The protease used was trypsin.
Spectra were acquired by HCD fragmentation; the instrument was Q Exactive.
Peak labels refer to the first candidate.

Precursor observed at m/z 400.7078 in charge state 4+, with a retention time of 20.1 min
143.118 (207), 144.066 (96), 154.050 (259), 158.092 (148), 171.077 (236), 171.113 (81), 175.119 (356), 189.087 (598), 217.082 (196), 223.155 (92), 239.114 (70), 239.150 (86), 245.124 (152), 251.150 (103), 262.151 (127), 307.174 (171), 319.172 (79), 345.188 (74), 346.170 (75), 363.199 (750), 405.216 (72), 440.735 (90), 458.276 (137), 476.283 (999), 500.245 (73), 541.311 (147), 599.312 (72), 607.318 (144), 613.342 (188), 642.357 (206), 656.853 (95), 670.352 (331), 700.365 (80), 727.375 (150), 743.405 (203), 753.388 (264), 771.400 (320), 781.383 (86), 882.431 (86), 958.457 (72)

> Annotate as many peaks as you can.
175.119 (y1 +R), 262.151 (y2 +S), 363.199 (y3 +T), 476.283 (y4 +L), 613.342 (y5 +H), 307.174 (y5²⁺), 958.457 (y8 +DET), 607.318 (y10²⁺ +VR), 405.216 (y10³⁺), 656.853 (y11²⁺ +V), 217.082 (b2 +SE), 642.357 (b6), 158.092 (y1-NH3), 245.124 (y2-NH3), 345.188 (y3-H2O), 346.170 (y3-NH3), 458.276 (y4-H2O), 189.087 (a2), 143.118 (AV-CO internal), 171.113 (AV internal), 223.155 (HL-CO internal), 239.114 (TH internal), 251.150 (HL internal), 500.245 (VRDE internal)

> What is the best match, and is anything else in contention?
* SEAVVRDETHLTSR (near certain, 99%)

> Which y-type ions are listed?
y1, y2, y3, y4, y5, y8, y10 and y11.

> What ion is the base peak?
The ion observed at m/z 476.283 is y4. It represents the last 4 residues (LTSR), charge 1+.